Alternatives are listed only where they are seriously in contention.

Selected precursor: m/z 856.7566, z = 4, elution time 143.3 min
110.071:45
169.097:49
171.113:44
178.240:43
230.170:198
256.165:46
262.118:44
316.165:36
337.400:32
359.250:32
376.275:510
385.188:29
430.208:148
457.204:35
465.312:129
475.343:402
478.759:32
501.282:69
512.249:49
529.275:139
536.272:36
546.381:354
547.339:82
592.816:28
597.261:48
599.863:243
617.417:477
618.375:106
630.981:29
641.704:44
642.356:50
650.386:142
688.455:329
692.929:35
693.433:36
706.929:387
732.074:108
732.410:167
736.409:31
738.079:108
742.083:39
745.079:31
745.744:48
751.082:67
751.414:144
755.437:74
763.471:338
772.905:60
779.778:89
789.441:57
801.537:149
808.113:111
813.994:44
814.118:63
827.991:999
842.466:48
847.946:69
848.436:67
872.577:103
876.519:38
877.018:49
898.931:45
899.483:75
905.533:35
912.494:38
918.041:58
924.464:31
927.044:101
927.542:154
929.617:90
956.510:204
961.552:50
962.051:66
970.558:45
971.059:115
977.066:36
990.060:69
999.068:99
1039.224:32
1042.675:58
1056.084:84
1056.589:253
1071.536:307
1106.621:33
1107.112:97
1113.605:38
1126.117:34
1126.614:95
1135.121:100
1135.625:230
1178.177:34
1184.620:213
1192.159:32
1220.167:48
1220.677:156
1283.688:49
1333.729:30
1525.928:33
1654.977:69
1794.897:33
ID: (tmt)-AGTLK(tmt)PGDTIIEPTSGNTGIGLALAAAVK(tmt)
Confidence: very high
Other contenders: none
Calculated mass: 3422.9957 Da | Error: +0.5 ppm | Cleavages seen: 22 of 28 | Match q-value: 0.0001 | Protein: Cystathionine beta-synthase (CBS, A0ABI7ZK01) | Order not fixed by the main ion series: A1-K5, P6-D8
Peaks accounted for:
y1 376.275
y2 475.343
y3 546.381
y4 617.417
y5 688.455
y6 801.537
y7 872.577
y9 1042.675
b5 929.617
b5^2 465.312
b8^2 599.863
b9^2 650.386
b10^2 706.929
b11 1525.928
b11^2 763.471
b12 1654.977
b12^2 827.991
b13^2 876.519
b14^2 927.044
b15^2 970.558
b16^2 999.068
b17^2 1056.084
b18^2 1106.621
b19^2 1135.121
b21^2 1220.167
y1-NH3 359.250
b14-H2O^2 918.041
b15-H2O^2 961.552
b15-NH3^2 962.051
b16-H2O^2 990.060
b19-H2O^2 1126.117
b19-NH3^2 1126.614
internal GI 171.113
internal ALA 256.165
internal PTSGN 457.204
cleaved tag 230.170
b13^2 isotope 877.018
b14^2 isotope 927.542
b19^2 isotope 1135.625

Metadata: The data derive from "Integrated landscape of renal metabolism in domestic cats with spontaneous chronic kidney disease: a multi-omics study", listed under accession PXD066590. The sample was prepared from Felis catus. Sample conditions: material: kidney medulla. Peptides were generated by digestion with trypsin. Instrument: Orbitrap Fusion Lumos.